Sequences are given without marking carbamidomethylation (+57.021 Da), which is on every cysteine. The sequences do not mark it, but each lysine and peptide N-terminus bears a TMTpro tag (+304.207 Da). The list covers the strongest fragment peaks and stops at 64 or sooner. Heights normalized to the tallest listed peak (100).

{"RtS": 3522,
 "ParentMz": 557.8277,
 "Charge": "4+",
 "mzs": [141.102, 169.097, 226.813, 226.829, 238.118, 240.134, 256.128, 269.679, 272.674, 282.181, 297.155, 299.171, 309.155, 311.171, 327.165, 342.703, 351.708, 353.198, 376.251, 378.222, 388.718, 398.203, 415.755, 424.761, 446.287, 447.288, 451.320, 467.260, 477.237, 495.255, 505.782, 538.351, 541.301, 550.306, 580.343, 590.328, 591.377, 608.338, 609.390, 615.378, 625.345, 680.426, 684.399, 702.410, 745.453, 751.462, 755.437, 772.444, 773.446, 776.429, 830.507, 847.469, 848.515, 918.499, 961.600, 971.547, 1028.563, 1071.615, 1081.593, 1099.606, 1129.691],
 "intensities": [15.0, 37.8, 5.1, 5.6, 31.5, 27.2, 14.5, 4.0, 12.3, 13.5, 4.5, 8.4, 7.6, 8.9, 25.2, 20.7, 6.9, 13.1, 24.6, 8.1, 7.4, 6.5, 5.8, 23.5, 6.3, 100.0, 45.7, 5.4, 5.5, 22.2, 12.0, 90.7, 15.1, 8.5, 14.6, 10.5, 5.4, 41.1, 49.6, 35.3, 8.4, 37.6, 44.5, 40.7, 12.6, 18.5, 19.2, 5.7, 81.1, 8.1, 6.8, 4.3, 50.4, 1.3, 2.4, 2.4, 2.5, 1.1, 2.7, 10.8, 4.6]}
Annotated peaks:
451.320: y_1
538.351: y_2
269.679: y_2^2+
609.390: y_3
680.426: y_4
751.462: y_5
848.515: y_6
424.761: y_6^2+
961.600: y_7
1129.691: y_9
376.251: b_1
447.288: b_2
615.378: b_4
702.410: b_5
773.446: b_6
971.547: b_8
1028.563: b_9
1099.606: b_10
591.377: y_3-H2O
830.507: y_6-H2O
415.755: y_6-H2O^2+
684.399: b_5-H2O
755.437: b_6-H2O
1081.593: b_10-H2O
745.453: a_6
1071.615: a_10
141.102: internal-AP-CO
169.097: internal-AP
238.118: internal-PAS-H2O
240.134: internal-APA
256.128: internal-PAS
282.181: internal-PAL
297.155: internal-GAPA
311.171: internal-PAAA
327.165: internal-APAS
398.203: internal-PAAAS
495.255: internal-PTGAPA
Potential peptides:
#1 AAPASAPTGAPALPAAASK (secure, 99%)
Mods: only the fixed ones; Chemical formula: C87[13C]14H168N22[15N]4O29; Source protein: Dihydrolipoyllysine-residue succinyltransferase component of 2-oxoglutarate dehydrogenase complex (sucB, Q6MJP1); Organism: Bdellovibrio bacteriovorus; Observed mass: 2227.282 Da

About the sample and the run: Origin (species): Bdellovibrio bacteriovorus HD100. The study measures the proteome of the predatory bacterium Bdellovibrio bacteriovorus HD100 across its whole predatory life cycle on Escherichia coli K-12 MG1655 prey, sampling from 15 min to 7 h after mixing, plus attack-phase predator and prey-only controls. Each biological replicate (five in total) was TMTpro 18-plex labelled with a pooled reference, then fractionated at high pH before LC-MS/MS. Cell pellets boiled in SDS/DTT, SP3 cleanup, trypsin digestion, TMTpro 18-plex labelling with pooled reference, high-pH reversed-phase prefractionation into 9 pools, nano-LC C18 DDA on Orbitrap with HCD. Sample conditions: strain: HD100 and K-12 MG1655; material: cell pellet; genotype: wild type; medium: Ca/HEPES buffer. Proteins were digested with trypsin. The peptides were measured on Orbitrap Fusion Lumos.